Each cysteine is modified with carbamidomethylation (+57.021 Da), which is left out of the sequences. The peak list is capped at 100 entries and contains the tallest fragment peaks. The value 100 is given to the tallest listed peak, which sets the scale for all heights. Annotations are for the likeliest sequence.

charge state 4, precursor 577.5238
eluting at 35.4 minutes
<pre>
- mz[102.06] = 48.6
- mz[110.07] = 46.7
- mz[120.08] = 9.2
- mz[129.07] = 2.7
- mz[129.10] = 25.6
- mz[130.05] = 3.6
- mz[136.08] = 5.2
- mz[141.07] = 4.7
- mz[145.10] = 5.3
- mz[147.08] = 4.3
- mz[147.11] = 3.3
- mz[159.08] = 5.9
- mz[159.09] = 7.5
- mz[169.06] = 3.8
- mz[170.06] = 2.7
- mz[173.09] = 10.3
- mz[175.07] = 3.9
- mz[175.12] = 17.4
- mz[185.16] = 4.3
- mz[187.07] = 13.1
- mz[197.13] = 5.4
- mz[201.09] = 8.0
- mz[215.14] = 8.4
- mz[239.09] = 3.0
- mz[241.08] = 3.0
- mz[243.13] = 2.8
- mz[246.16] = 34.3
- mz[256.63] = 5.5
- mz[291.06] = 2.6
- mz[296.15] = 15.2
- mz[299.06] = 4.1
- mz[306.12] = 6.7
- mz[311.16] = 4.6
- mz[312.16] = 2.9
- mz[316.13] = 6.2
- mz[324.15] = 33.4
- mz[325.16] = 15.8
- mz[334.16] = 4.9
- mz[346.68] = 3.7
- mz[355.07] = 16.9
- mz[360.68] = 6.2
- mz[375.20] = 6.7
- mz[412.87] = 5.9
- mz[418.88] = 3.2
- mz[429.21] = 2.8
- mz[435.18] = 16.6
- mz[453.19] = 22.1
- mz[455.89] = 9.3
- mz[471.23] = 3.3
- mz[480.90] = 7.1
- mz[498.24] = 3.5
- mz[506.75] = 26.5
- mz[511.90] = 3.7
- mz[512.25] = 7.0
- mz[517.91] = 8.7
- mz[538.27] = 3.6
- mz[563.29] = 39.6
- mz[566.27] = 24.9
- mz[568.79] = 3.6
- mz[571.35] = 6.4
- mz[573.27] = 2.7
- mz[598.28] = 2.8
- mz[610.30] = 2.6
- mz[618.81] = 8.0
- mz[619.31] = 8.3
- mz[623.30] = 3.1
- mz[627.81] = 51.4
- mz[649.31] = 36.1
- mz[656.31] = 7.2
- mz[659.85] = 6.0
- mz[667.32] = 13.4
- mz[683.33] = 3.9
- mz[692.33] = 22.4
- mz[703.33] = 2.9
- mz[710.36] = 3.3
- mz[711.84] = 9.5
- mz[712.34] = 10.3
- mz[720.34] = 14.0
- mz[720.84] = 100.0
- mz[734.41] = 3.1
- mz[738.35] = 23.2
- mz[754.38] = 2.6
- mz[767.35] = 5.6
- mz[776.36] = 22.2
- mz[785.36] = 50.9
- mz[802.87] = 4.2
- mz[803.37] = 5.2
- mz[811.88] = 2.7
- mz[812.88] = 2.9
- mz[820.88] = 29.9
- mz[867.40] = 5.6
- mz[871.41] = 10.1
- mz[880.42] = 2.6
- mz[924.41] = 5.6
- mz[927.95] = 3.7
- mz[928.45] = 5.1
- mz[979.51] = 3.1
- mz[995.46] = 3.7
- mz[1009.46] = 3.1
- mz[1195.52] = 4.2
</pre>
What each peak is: y13++ at 720.84 | y11++ at 627.81 | imm(E) at 102.06 | imm(H) at 110.07 | y10++ at 563.29 | b5-H2O at 649.31 | y2 at 246.16 | b2 at 324.15 | y15++ at 820.88 | y9++ at 506.75 | b4 at 566.27 | b6 at 738.35 | y12++ at 692.33 | y14-H2O++ at 776.36 | b3 at 453.19 | y1 at 175.12 | b3-H2O at 435.18 | b5-H2O++ at 325.16 | a2 at 296.15 | b6-H2O at 720.34 | b5 at 667.32 | internal EG at 187.07 | internal TA at 173.09 | y13-NH3++ at 712.34 | y16++ at 871.41 | y13-H2O++ at 711.84 | internal LT at 215.14 | y11-H2O++ iso1 at 619.31 | internal AE at 201.09 | y11-H2O++ at 618.81 | imm(W) at 159.09 | y6 at 656.31 | y13+++ at 480.90 | y3 at 375.20 | b6-H2O++ at 360.68 | internal WE at 316.13 | internal EG-CO at 159.08 | y7-H2O at 767.35 | b8 at 924.41 | b7 at 867.40 | y4++ at 256.63 | internal LT-H2O at 197.13 | internal TA-CO at 145.10 | y17++ iso1 at 928.45 | b5++ at 334.16 | y12-H2O++ at 683.33 | internal EG-H2O at 169.06 | y17++ at 927.95 | y9-NH3 at 995.46 | a4 at 538.27 | y9-NH3++ at 498.24 | y8++ at 471.23 | a6 at 710.36 | y11+++ at 418.88 | internal WEL at 429.21 | internal EL at 243.13 | y15-H2O++ at 811.88 | parent-NH3++++ at 573.27
Proposed peptides:
  HWELTAEGEEIAREGSHEAR 98%
Modifications: none
Molecular formula: C97H147N31O35
Monoisotopic mass: 2306.0676 Da
Backbone bonds with an ion: 16 of 19
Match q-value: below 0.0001
Protein match: Phenylalanine--tRNA ligase alpha subunit (FARSA, Q9Y285)
Position in protein: 60-79
Precursor neutral mass: 2306.066 Da

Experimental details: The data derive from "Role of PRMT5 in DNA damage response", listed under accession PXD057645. The sample derives from Homo sapiens. Sample conditions: treatment: untreated. The digesting enzyme was trypsin. Acquired on Orbitrap Exploris 240 with HCD.